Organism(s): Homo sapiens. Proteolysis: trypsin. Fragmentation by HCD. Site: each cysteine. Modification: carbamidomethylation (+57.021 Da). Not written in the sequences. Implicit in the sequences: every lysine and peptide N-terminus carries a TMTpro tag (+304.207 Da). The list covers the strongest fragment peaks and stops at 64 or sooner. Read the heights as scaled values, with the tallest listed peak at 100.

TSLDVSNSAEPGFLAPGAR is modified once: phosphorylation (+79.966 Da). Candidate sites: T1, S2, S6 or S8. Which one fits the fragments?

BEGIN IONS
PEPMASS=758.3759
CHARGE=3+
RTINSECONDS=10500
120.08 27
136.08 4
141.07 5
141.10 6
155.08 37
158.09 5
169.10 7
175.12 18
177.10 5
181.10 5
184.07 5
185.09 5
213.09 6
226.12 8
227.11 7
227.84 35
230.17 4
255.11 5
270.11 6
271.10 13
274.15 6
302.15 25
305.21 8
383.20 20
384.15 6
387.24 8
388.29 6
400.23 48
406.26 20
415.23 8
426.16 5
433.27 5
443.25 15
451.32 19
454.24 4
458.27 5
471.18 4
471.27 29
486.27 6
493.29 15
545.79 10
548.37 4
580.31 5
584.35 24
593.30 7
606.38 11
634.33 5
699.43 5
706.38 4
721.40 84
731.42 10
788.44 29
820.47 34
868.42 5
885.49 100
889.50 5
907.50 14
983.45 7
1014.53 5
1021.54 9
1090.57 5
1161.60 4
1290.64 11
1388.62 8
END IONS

The modification is located at S8, i.e. TSLDVSNS(+79.97)AEPGFLAPGAR. Fits S8, not S6: b6 at 907.50 and b7 at 1021.54. Agreement with b2 at 493.29, b4 at 721.40 and b5 at 820.47 is found for S8 but not for S2. b1 at 406.26, b4 at 721.40 and b5 at 820.47 will fit S8 but will not fit T1.

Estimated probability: 0.99
Matched peaks: 175.12 (y1); 400.23 (y4); 471.27 (y5); 584.35 (y6); 731.42 (y7); 788.44 (y8); 885.49 (y9); 443.25 (y9²⁺); 1014.53 (y10); 406.26 (b1); 493.29 (b2); 606.38 (b3); 721.40 (b4); 820.47 (b5); 907.50 (b6); 1021.54 (b7); 1388.62 (b10); 158.09 (y1-NH3); 383.20 (y4-NH3); 454.24 (y5-NH3); 889.50 (b6-H2O); 1090.57 (b8-H3PO4); 1161.60 (b9-H3PO4); 1290.64 (b10-H3PO4); 141.10 (int AP-CO); 155.08 (int PG); 169.10 (int AP); 226.12 (int APG); 302.15 (int PGF); 415.23 (int PGFL); 486.27 (int PGFLA); 120.08 (imm. F); 305.21 (intact tag)